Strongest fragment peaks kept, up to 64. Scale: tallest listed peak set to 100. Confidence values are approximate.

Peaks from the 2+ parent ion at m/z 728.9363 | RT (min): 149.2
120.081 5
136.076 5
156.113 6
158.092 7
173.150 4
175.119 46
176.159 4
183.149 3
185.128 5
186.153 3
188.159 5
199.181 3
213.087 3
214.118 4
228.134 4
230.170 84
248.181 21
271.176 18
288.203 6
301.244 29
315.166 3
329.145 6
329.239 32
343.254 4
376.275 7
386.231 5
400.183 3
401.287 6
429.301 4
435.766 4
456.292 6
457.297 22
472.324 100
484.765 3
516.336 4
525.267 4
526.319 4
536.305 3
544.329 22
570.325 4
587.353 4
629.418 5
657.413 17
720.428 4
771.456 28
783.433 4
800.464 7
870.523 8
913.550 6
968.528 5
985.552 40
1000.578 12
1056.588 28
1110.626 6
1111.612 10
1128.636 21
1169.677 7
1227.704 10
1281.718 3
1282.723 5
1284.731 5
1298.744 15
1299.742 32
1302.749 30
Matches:
- [+229.1629]-VQSLNVDAIIR (0.99)
Mods: a TMT 6/10/11-plex tag on the N-terminus
Chemical formula: C61[13C]4H114N17[15N]O19
Error: -2.2 ppm
Cleavages seen: 10 of 10
Source protein: Pre-mRNA-splicing factor SYF1 (XAB2, Q9HCS7)
Residues whose order the peaks leave open: none
Explained peaks: y1-NH3 = 158.092, y1 = 175.119, int AI = 185.128, int NV = 214.118, int LN = 228.134, cleaved tag = 230.170, y2-NH3 = 271.176, y2 = 288.203, a1 = 301.244, int SLN = 315.166, int NVD = 329.145, b1 = 329.239, int NVDA = 400.183, y3 = 401.287, a2 = 429.301, b2 = 457.297, y4 = 472.324, a3 = 516.336, b3-H2O = 526.319, b3 = 544.329, y5-NH3 = 570.325, y5 = 587.353, a4 = 629.418, b4 = 657.413, prec-NH3²⁺ = 720.428, b5 = 771.456, y7-NH3 = 783.433, y7 = 800.464, b6 = 870.523, y8 = 913.550, b7-NH3 = 968.528, b7 = 985.552, y9 = 1000.578, b8 = 1056.588, y10-H2O = 1110.626, y10-NH3 = 1111.612, y10 = 1128.636, b9 = 1169.677

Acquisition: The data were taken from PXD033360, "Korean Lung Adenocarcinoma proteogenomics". The sample under study is from Homo sapiens. The sample: material: lung tissue; clinical group: never-smoker lung adenocarcinoma without EGFR or ALK alteration; extract: tryptic peptides, high-pH reversed-phase fraction, global proteome; fraction: 6. Protein cleavage by trypsin. Acquisition details: instrument Q Exactive, fragmentation HCD.